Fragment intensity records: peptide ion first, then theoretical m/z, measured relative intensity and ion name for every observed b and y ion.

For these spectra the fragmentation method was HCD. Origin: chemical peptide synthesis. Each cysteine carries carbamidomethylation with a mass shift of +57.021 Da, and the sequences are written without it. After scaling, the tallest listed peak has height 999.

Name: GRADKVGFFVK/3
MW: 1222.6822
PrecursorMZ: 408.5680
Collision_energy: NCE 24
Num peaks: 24
147.113 430 y1
214.130 50 b2
246.181 130 y2
264.648 110 b5^2
270.663 20 y4^2
285.167 20 b3
314.182 919 b6^2
342.693 100 b7^2
348.708 230 y6^2
393.250 140 y3
400.194 450 b4
412.755 110 y7^2
416.227 140 b8^2
489.761 230 b9^2
505.787 40 y9^2
528.289 729 b5
539.296 290 b10^2
540.318 140 y4
597.340 999 y5
627.357 60 b6
684.379 20 b7
696.408 140 y6
831.447 20 b8
978.516 20 b9

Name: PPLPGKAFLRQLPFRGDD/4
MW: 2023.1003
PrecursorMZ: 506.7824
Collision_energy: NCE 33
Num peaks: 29
134.045 11 y1
195.113 34 b2
295.687 22 b6^2
308.197 180 b3
331.205 67 b7^2
353.661 101 y6^2
402.577 34 b11^3
405.250 45 b4
440.271 11 b12^3
462.194 34 y4
462.271 213 b5
521.619 22 y13^3
539.332 45 b10^2
552.283 45 y9^2
572.978 752 y15^3
590.366 101 b6
603.361 34 b11^2
608.825 168 y10^2
610.672 67 y16^3
643.023 135 y17^3
659.903 45 b12^2
682.359 528 y11^2
706.315 393 y6
717.878 853 y12^2
781.926 101 y13^2
810.436 258 y14^2
858.963 999 y15^2
915.505 22 y16^2
947.458 22 y8

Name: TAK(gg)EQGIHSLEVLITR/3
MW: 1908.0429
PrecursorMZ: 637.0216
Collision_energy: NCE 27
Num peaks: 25
173.092 200 b2
175.119 70 y1
276.167 30 y2
389.251 50 y3
415.230 230 b3
490.251 90 b8^2
502.335 70 y4
533.767 60 b9^2
534.314 220 y9^2
544.273 60 b4
590.309 40 b10^2
601.403 100 y5
619.367 200 y11^2
654.831 100 b11^2
672.331 50 b5
683.396 140 y12^2
704.365 70 b12^2
730.446 200 y6
747.917 589 y13^2
842.437 40 b7
843.530 100 y7
868.986 999 y14^2
904.505 90 y15^2
930.562 270 y8
1067.621 70 y9

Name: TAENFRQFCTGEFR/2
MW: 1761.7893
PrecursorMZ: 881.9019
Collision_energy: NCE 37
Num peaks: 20
173.092 410 b2
175.119 579 y1
302.135 120 b3
322.187 999 y2
416.178 90 b4
451.230 30 y3
508.251 110 y4
609.299 160 y5
674.317 120 y10^2
719.347 160 b6
731.338 350 y11^2
769.330 210 y6
831.378 40 y13^2
847.406 50 b7
916.398 320 y7
994.474 90 b8
1044.457 410 y8
1154.505 80 b9
1312.574 90 b11
1441.616 190 b12